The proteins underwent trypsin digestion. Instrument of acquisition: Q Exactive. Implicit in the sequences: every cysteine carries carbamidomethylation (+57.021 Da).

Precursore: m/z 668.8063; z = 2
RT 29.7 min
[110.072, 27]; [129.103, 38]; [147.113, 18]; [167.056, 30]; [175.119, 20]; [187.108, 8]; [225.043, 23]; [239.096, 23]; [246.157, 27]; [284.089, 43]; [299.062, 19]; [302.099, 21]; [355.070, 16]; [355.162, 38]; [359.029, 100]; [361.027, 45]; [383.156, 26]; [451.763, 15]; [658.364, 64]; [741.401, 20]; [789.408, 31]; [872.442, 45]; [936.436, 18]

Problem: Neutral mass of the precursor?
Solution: Result 1335.598 Da; calc: (m/z − 1.00728) × 2.

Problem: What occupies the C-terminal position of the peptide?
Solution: Arginine, i.e. R.

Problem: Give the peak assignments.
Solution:
175.119	y(1)+ +R
246.157	y(2)+ +A
658.364	y(6)+
789.408	y(7)+ +M
936.436	y(8)+ +M(ox)
302.099	b(3)+ +EGD
872.442	y(8)-CH4SO+
284.089	b(3)-H2O+
383.156	b(4)-H2O+

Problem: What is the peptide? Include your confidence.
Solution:
1) EGDVM(ox)MGQQVAR: 95%

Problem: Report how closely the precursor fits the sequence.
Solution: Theoretical m/z = 668.8028, thus error = +5.2 ppm.

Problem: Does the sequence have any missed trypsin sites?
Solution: Missed sites: 0.